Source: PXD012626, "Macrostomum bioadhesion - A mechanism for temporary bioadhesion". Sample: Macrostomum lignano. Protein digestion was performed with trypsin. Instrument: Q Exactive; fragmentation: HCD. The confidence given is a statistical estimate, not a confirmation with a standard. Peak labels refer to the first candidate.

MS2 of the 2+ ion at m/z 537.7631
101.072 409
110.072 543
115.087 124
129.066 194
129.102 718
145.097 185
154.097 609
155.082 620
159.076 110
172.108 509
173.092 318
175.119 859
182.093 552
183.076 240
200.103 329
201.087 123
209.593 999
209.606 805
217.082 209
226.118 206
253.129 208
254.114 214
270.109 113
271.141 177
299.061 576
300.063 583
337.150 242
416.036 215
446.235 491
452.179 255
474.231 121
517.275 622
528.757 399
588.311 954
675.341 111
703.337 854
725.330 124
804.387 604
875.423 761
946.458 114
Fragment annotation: 175.119 y1; 446.235 y4; 517.275 y5; 588.311 y6; 703.337 y7; 804.387 y8; 875.423 y9; 946.458 y10; 200.103 b2; 271.141 b3; 182.093 b2-H2O; 183.076 b2-NH3; 253.129 b3-H2O; 254.114 b3-NH3; 101.072 a1; 172.108 a2; 528.757 prec-H2O++; 145.097 internal AT-CO; 155.082 internal AT-H2O; 173.092 internal AT; 201.087 internal AE; 217.082 internal TD
Top candidate: QAATDAAAAER
Probability correct: 99%
Modifications: none | Share of listed intensity explained: 59% | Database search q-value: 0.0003 | Neutral mass: 1073.512 Da | Stretches of unproven order: A8-E10